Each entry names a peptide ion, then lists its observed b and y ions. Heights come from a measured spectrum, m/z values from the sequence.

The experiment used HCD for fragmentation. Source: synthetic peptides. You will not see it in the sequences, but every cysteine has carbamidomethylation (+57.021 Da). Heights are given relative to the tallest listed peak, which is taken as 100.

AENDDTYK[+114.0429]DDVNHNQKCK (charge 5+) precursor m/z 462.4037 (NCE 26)
147.113 5 y1
201.087 32 b2
307.143 6 y2
310.152 2 y7+++
315.130 5 b3
339.174 2 y5++
343.175 10 y8+++
381.517 7 y9+++
407.703 14 y6++
419.860 9 y10+++
430.157 10 b4
464.725 40 y7++
500.572 47 y11+++
514.259 26 y8++
545.184 14 b5
554.927 65 y12+++
571.772 30 y9++
588.609 32 y13+++
626.951 13 y14+++
629.286 100 y10++
641.247 3 b10++
646.231 6 b6
665.294 26 y15+++
677.340 8 y5
750.355 20 y11++
814.399 3 y6
831.886 5 y12++

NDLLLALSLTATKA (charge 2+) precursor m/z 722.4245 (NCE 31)
218.150 10 y2
230.077 38 b2
319.198 5 y3
343.161 100 b3
390.235 9 y4
456.245 34 b4
491.282 12 y5
569.329 8 b5
604.366 6 y6
640.366 11 b6
691.398 23 y7
753.451 5 b7
804.483 27 y8
875.520 44 y9
988.604 55 y10
1101.688 25 y11
1214.772 5 y12

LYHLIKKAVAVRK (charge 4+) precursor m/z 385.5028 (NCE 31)
147.113 62 y1
237.163 5 y4++
277.155 4 b2
286.698 7 y5++
303.214 9 y2
322.216 12 y6++
338.238 4 y9+++
386.264 18 y7++
402.282 20 y3
414.214 42 b3
421.619 100 y11+++
450.311 23 y8++
473.319 71 y4
475.973 84 y12+++
484.308 7 b8++
506.853 14 y9++
527.298 12 b4
563.395 50 y10++
572.388 48 y5
631.925 16 y11++
643.425 82 y6
771.520 19 y7
899.615 5 y8

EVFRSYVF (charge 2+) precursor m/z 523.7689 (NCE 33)
166.086 100 y1
229.118 6 b2
265.155 15 y2
532.288 7 b4
619.320 14 b5
671.351 9 y5
782.383 84 b6
818.420 59 y6
881.452 50 b7
917.488 3 y7

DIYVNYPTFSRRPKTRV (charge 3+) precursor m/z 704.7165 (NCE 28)
229.118 50 b2
392.182 60 b3
491.250 10 b4
600.383 10 y5
605.293 10 b5
672.897 60 y11++
754.428 30 y12++
756.883 10 b12++
811.450 100 y13++
860.984 60 y14++
942.516 60 y15++

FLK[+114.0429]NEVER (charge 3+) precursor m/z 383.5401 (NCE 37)
175.119 99 y1
261.160 7 b2
304.162 100 y2
403.230 72 y3
503.298 9 b3
532.273 37 y4
646.315 72 y5
888.453 5 y6

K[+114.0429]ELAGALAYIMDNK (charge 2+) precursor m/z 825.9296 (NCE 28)
147.113 8 y1
261.156 37 y2
372.188 47 b2
376.183 24 y3
399.229 4 b7++
485.272 63 b3
507.223 48 y4
556.309 51 b4
613.330 10 b5
620.307 31 y5
684.367 22 b6
783.371 35 y6
797.452 36 b7
854.408 36 y7
868.489 25 b8
967.492 32 y8
1031.552 25 b9
1038.529 17 y9
1095.550 100 y10
1144.636 25 b10
1166.587 77 y11
1275.677 13 b11
1279.672 94 y12
1390.703 16 b12
1408.714 19 y13

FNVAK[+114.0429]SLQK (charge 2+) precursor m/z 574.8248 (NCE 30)
147.113 11 y1
262.119 100 b2
275.171 8 y2
361.187 19 b3
388.255 5 y3
394.735 2 y6++
432.224 4 b4
444.269 9 y7++
475.287 29 y4
501.291 5 y8++
674.362 4 b5
717.425 39 y5
788.462 92 y6
874.478 3 b7
887.531 58 y7
1001.574 14 y8

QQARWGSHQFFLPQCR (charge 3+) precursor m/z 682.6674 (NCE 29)
175.119 14 y1
280.634 10 y4++
476.231 49 b8++
540.260 72 b9++
560.261 100 y4
613.794 44 b10++
616.803 10 y9++
673.345 74 y5
687.329 42 b11++
743.871 16 b12++
814.395 18 b7
820.413 73 y6
859.920 4 y13++
895.439 17 y14++
951.454 37 b8
959.468 10 y15++
967.482 81 y7
1079.513 5 b9
1095.540 28 y8